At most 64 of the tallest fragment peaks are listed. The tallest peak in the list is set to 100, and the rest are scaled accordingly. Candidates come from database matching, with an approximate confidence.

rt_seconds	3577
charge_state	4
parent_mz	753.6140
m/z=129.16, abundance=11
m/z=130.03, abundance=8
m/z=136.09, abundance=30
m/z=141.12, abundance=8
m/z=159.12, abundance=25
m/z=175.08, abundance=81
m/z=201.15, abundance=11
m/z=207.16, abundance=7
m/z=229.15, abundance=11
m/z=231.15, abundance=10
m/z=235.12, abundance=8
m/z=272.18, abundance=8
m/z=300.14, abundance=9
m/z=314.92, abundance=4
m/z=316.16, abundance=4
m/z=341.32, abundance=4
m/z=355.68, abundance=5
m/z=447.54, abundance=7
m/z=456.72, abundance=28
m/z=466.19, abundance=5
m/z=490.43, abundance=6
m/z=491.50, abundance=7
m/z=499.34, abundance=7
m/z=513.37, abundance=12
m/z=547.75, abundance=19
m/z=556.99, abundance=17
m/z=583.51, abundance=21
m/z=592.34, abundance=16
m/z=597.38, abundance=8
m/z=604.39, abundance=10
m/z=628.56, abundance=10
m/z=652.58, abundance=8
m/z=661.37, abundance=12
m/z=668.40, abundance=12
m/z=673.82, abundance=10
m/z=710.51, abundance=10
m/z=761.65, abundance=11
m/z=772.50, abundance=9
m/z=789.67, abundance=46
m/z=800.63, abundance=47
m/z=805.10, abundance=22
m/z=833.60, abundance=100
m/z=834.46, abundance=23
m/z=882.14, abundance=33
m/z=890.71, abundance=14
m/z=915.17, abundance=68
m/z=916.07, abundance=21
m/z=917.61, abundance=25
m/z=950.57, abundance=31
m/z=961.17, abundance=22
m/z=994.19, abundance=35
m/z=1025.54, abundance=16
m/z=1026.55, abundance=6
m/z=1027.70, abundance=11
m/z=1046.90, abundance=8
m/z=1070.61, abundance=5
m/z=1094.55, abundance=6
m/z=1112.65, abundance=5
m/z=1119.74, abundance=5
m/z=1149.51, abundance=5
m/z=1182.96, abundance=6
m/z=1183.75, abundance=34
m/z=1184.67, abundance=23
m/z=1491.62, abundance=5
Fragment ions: [(175.08, "y1 +R"), (597.38, "y10^2"), (661.37, "y11^2 +Q"), (761.65, "y13^2 +SI"), (805.10, "y14^2 +S"), (833.60, "y15^2 +G"), (915.17, "y16^2 +Y"), (950.57, "y17^2 +A"), (994.19, "y18^2 +S"), (466.19, "b4"), (710.51, "b6 +LM"), (355.68, "b6^2"), (456.72, "b8^2 +SD"), (1025.54, "b9 +L"), (513.37, "b9^2"), (1112.65, "b10 +S"), (556.99, "b10^2"), (1183.75, "b11 +A"), (592.34, "b11^2"), (673.82, "b12^2 +Y"), (789.67, "b15^2 +GSS"), (668.40, "b19^3"), (1094.55, "b10-H2O"), (136.09, "immonium Y"), (1026.55, "b9 isotope"), (1184.67, "b11 isotope")]
Possible identities: {"KHEALMSDLSAYGSSIQALREQAQSC(diox)R": "75%"}
Observed mass: 3010.427 Da

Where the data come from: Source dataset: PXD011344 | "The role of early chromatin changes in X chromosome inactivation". This sample is of Mus musculus origin. Protease used: trypsin. These are HCD spectra acquired on Orbitrap Fusion. Fragment masses are of low resolution, good to about 0.5 m/z.